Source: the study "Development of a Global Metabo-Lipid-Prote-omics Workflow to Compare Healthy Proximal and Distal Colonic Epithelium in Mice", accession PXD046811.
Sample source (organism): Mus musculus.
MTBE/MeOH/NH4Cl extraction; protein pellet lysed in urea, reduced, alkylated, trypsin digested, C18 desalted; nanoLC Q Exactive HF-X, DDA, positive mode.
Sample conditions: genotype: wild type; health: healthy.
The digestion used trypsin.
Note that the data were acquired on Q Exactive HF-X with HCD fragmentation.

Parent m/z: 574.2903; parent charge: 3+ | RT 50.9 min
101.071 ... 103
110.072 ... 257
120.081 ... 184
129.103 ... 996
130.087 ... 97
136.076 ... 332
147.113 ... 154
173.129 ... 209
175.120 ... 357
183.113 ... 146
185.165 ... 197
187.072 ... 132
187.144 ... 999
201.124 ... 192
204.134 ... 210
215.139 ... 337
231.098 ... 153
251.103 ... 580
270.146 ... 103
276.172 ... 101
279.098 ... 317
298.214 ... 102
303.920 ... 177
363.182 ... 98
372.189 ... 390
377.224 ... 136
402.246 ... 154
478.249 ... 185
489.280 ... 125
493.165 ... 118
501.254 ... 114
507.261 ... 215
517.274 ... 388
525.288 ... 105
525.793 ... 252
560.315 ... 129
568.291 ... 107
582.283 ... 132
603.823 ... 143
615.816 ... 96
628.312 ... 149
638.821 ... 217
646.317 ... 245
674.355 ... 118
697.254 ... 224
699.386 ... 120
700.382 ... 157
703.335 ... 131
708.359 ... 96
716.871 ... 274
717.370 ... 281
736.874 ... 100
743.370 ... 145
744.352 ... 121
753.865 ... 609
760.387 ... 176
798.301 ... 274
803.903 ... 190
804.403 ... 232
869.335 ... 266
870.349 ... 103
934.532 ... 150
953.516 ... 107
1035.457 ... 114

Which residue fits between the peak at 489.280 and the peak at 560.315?
Gap of 71.035 observed, consistent with residue mass 71.037 for alanine (A).

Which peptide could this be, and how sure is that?
* TLTELKDDMNAEGKR	99%

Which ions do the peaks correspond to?
175.12 -> y1 | 489.28 -> y4 | 560.32 -> y5 | 674.36 -> y6 | 1035.46 -> y9 | 582.28 -> y10²⁺ | 638.82 -> y11²⁺ | 703.34 -> y12²⁺ | 753.87 -> y13²⁺ | 215.14 -> b2 | 187.14 -> a2 | 568.29 -> p-H2O³⁺

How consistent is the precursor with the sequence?
Referenced to the computed m/z of 574.2893, the error is +1.7 ppm.

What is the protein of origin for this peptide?
E3 ubiquitin-protein ligase TRIM31 (Trim31, Q8R0K2), residues 288 to 302.

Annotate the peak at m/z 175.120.
The peak at m/z 175.120 is the ion y1, which here means the last residue (R), charge 1+.

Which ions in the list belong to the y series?
y1, y4, y5, y6, y9, y10, y11, y12 and y13.